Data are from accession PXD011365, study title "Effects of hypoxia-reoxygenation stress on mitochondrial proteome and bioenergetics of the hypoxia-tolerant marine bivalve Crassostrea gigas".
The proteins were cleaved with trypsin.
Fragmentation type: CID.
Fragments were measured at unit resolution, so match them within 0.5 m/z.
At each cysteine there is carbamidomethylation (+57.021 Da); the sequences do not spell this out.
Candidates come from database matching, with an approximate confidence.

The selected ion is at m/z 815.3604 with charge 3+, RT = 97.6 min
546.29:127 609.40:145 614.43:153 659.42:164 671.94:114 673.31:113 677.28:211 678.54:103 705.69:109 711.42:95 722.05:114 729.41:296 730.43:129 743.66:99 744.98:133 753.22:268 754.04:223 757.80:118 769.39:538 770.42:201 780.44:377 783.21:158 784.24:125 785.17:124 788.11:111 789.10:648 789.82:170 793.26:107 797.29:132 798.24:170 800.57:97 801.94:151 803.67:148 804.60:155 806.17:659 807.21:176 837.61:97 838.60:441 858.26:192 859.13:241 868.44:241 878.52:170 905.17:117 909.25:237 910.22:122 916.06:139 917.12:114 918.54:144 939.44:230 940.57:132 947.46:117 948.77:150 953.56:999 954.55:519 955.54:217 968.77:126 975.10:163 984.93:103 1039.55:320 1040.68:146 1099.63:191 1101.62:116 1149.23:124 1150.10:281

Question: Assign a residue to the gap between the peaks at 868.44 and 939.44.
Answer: Subtraction gives 71.00, which matches the residue mass of alanine (A) (71.04).

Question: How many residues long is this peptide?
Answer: Peptide length = 21 residues.

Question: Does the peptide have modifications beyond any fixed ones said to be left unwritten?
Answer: Modifications to report: none.

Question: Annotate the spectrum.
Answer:
- 609.40: y5
- 769.39: y6 +C
- 868.44: y7 +V
- 939.44: y8 +A
- 1099.63: y9 +C
- 671.94: y11^2 +DQ
- 916.06: y15^2
- 729.41: b7
- 673.31: b12^2
- 789.10: b14^2 +CA
- 838.60: b15^2 +V
- 918.54: b16^2 +C
- 975.10: b17^2 +I
- 1039.55: b18^2 +E
- 711.42: b7-18
- 614.43: y10^2 or b6
- 730.43: b7 isotope
- 770.42: y6 isotope
- 940.57: y8 isotope

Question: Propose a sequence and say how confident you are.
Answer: AGDKELDPEFDQCAVCIEGYK 99%

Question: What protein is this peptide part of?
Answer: SWI/SNF-related matrix-associated actin-dependent regulator of chromatin subfamily A member 5 (CGI_10021531, K1S1X3), residues 204 to 224; number of other genes with the same peptide: 1.

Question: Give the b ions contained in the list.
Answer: b7, b12, b14, b15, b16, b17 and b18.